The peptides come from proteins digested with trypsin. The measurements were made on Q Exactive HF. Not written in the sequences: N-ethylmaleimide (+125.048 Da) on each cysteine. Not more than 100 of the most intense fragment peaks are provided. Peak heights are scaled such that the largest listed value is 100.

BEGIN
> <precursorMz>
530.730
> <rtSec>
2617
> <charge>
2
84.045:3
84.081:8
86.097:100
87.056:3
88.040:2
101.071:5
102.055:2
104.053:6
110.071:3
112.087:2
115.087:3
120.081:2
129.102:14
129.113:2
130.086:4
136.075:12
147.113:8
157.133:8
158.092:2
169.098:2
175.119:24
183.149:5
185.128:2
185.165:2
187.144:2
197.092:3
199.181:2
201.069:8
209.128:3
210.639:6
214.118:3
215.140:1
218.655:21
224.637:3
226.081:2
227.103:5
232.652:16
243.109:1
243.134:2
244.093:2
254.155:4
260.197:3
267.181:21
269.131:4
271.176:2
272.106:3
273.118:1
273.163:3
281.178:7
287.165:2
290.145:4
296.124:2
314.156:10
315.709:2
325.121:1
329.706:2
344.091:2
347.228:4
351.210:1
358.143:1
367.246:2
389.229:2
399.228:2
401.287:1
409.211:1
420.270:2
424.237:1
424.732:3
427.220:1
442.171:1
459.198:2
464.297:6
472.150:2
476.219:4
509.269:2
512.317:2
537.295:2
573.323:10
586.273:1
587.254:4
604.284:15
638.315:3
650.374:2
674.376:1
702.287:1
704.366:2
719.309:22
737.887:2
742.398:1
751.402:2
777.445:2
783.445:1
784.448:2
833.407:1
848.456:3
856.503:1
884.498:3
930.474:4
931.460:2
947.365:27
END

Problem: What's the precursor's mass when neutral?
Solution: First m/z − 1.00728, then × 2: 1059.445 Da.

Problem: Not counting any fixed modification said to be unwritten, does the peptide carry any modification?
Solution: No reportable modification.

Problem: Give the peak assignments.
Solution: y1 (175.119); y2 (290.145); y3 (476.219); y4 (604.284); y5 (719.309); y6 (947.365); y1-NH3 (158.092); y2-NH3 (273.118); y3-NH3 (459.198); y4-H2O (586.273); y4-NH3 (587.254); y5-NH3 (702.287); a2 (314.156); internal DQ (244.093); internal CD (344.091); internal CDQ (472.150); imm(Q-NH3) (84.045); imm(L/I) (86.097); imm(D) (88.040); imm(Q) (101.071); imm(R-NH3) (112.087); imm(R) (129.113)

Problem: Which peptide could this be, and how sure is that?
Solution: ICDQWDR
Confidence: almost certain
Further peaks fit a co-eluting peptide: LPRPPPPEMPESLK (3+, m/z 529.96): y1 (147.113); y2 (260.197); y3 (347.228); b3 (367.246); b4 (464.297); y5 (573.323); y6 (704.366); y7 (833.407); b8 (884.498)